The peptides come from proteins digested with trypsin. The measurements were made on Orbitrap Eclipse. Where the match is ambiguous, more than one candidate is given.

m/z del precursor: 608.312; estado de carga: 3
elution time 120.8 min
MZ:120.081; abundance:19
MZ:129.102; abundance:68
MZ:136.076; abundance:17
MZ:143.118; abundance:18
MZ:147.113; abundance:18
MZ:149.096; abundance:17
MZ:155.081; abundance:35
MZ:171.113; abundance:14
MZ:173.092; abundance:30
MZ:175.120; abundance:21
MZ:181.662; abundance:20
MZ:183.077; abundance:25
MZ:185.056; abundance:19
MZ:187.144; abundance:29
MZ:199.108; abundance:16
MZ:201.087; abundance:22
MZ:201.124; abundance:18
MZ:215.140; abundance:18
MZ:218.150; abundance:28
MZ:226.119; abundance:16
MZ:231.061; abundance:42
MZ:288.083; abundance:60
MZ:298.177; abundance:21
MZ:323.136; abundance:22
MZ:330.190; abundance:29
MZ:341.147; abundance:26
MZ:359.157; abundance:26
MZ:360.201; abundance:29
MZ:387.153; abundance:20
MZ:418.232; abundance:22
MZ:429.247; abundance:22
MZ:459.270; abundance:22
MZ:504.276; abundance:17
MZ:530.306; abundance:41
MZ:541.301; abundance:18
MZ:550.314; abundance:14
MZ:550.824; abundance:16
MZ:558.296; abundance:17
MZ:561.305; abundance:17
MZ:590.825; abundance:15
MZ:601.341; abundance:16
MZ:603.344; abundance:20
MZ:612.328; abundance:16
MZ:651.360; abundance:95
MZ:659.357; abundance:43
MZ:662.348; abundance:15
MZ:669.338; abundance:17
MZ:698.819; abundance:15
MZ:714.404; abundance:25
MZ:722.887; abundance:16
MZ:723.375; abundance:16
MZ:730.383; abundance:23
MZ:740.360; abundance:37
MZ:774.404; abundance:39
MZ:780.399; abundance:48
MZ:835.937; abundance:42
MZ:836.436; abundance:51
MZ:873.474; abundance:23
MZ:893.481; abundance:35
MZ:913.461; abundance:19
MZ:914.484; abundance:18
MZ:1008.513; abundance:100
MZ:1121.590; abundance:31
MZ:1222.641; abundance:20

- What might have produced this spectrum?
  DDGVLTTIDIEPEHLR (prob. 0.99)

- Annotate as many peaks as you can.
  y1 175.120; b2 231.061; b3 288.083; a4 359.157; b4 387.153; y9²⁺ 561.305; y5 651.360; y11²⁺ 662.348; y6 780.399; y7 893.481; y8 1008.513; y9 1121.590; y10 1222.641

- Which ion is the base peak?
  For m/z 1008.513, the assignment is y8: the last 8 residues (DIEPEHLR), charge 1+.

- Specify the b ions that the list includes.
  b2, b3 and b4.

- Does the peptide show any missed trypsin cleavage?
  Zero missed sites.

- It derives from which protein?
  Probable O-methyltransferase Rv1220c (Rv1220c, P9WJZ7), residues 91 to 106.